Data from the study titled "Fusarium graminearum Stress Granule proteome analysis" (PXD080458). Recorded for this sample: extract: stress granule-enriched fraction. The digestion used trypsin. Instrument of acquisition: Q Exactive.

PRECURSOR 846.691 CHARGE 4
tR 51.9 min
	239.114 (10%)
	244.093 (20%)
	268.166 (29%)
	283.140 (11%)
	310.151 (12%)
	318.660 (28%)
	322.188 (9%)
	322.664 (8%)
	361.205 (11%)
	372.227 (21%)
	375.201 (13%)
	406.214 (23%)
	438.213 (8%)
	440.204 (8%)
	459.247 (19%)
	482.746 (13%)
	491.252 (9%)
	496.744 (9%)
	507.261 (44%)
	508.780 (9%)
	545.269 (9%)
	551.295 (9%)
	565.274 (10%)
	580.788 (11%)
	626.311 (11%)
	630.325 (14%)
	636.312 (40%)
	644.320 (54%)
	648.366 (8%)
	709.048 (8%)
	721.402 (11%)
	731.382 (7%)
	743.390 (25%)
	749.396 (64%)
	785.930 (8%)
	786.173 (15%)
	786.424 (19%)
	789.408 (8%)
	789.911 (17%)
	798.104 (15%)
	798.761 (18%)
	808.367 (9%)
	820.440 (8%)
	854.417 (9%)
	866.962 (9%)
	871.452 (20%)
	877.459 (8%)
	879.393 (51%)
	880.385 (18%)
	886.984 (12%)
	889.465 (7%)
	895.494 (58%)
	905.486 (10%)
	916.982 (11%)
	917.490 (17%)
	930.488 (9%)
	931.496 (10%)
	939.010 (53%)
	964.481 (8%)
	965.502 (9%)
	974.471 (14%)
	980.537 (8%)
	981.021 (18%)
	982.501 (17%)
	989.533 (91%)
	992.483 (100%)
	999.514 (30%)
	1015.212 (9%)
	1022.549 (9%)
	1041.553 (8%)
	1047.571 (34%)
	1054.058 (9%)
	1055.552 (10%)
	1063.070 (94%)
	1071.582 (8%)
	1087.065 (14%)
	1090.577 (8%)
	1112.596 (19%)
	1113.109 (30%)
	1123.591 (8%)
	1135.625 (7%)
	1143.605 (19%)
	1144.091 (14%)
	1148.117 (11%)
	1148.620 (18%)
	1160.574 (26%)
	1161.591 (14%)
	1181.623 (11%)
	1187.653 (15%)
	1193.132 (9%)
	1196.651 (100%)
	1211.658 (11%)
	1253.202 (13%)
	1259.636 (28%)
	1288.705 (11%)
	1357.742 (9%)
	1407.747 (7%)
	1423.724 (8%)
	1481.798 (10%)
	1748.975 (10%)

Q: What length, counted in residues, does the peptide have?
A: 33 residues in total.

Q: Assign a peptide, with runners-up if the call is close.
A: DGAPTGATHAIPAVFTSPIRPDIVQQVHTGMAK 0.99

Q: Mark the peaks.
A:
* 406.214 = y4
* 507.261 = y5
* 644.320 = y6
* 322.664 = y6 2+
* 743.390 = y7
* 871.452 = y8
* 999.514 = y9
* 1211.658 = y11
* 1423.724 = y13
* 895.494 = y16 2+
* 939.010 = y17 2+
* 989.533 = y18 2+
* 1063.070 = y19 2+
* 709.048 = y19 3+
* 1112.596 = y20 2+
* 1148.117 = y21 2+
* 1196.651 = y22 2+
* 798.104 = y22 3+
* 1253.202 = y23 2+
* 1288.705 = y24 2+
* 1407.747 = y26 2+
* 1015.212 = y29 3+
* 1047.571 = y30 3+
* 785.930 = y30 4+
* 244.093 = b3
* 808.367 = b9
* 879.393 = b10
* 440.204 = b10 2+
* 992.483 = b11
* 496.744 = b11 2+
* 545.269 = b12 2+
* 1160.574 = b13
* 580.788 = b13 2+
* 1259.636 = b14
* 630.325 = b14 2+
* 981.021 = b20 2+
* 1087.065 = b22 2+
* 1143.605 = b23 2+
* 1193.132 = b24 2+
* 626.311 = y6-H2O
* 854.417 = y8-NH3
* 491.252 = y9-H2O 2+
* 886.984 = y16-NH3 2+
* 930.488 = y17-NH3 2+
* 980.537 = y18-H2O 2+
* 1054.058 = y19-H2O 2+
* 1187.653 = y22-H2O 2+
* 974.471 = b11-H2O
* 964.481 = a11
* 239.114 = internal TH
* 268.166 = internal PAV
* 310.151 = internal ATH
* 322.188 = internal HAI
* 565.274 = internal PTGATH
* 786.173 = y30 4+ iso1
* 786.424 = y30 4+ iso2
* 1148.620 = y21 2+ iso1